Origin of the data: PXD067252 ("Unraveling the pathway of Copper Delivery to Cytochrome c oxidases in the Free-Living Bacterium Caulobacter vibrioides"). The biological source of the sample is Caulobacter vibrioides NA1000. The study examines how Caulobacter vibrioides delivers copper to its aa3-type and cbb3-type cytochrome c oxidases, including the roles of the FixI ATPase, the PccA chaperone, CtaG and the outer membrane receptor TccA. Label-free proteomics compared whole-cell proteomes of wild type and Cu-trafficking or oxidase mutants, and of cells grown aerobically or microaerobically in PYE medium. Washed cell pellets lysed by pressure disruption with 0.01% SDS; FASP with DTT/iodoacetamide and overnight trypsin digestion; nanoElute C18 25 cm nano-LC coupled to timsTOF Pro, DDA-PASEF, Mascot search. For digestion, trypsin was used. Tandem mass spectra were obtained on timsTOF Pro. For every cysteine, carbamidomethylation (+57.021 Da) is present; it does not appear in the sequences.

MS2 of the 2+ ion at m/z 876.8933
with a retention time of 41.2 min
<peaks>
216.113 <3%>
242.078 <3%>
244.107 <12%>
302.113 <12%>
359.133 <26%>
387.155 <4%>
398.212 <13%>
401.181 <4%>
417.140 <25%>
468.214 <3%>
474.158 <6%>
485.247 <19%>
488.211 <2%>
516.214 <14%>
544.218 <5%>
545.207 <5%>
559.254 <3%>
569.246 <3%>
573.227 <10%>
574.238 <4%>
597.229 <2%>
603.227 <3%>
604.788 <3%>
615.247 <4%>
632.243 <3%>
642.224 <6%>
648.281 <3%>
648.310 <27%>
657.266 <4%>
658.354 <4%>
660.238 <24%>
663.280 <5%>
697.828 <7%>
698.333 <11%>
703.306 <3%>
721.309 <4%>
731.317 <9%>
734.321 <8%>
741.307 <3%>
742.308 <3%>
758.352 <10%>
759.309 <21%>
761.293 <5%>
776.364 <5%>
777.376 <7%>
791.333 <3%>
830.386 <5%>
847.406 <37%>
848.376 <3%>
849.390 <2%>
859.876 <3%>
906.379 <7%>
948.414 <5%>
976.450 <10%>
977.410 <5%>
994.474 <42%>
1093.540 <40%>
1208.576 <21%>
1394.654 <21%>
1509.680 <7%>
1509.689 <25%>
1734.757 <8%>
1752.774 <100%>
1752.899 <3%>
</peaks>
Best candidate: GWDWDVFAQYSHNK
Estimated probability: 99%
Mods: none
Elemental formula: C82H105N21O23
Bond coverage: 11 of 13
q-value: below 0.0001
Residues the ladder does not order: H12-K14
Annotated peaks:
216.113  a(2)
244.107  b(2)
302.113  WD internal
359.133  b(3)
398.212  y(3)
401.181  WDV internal
417.140  DWD internal
468.214  y(4)-17
485.247  y(4)
545.207  b(4)
604.788  y(10)^2+
632.243  a(5)
642.224  b(5)-18
648.310  y(5)
660.238  b(5)
697.828  y(11)^2+
698.333  y(11)^2+ M+1
731.317  a(6)
741.307  b(6)-18
758.352  y(6)-18
759.309  b(6)
776.364  y(6)
830.386  y(7)-17
847.406  y(7)
848.376  y(13)^2+
906.379  b(7)
976.450  y(8)-18
977.410  b(8)
994.474  y(8)
1093.540  y(9)
1208.576  y(10)
1394.654  y(11)
1509.680  y(12)
1752.774  prec